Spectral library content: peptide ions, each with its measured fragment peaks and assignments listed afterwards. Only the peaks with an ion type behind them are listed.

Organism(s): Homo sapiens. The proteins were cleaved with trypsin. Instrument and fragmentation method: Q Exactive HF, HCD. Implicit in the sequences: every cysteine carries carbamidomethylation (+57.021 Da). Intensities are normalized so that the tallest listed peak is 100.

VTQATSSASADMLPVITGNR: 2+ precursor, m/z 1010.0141
101.07	15	imm Q
175.12	34	y1
183.11	8	b2-H2O
200.10	9	internal QA
201.12	5	b2
230.11	13	internal TQ
283.14	7	internal TQA-H2O
301.15	13	internal TQA
311.17	20	b3-H2O
329.18	13	b3
346.18	15	y3
400.22	14	b4
402.20	5	internal TQAT
447.23	37	y4
483.26	10	b5-H2O
501.26	6	b5
560.32	19	y5
570.29	6	b6-H2O
728.35	5	b8-H2O
756.44	100	y7
869.52	21	y8
1000.56	27	y9
1019.45	4	b11
1115.59	36	y10
1132.49	4	b12-H2O
1186.62	25	y11
1273.66	50	y12
1344.70	23	y13
1431.73	22	y14
1518.76	27	y15
1619.81	19	y16
1690.83	7	y17
Probability correct: 0.99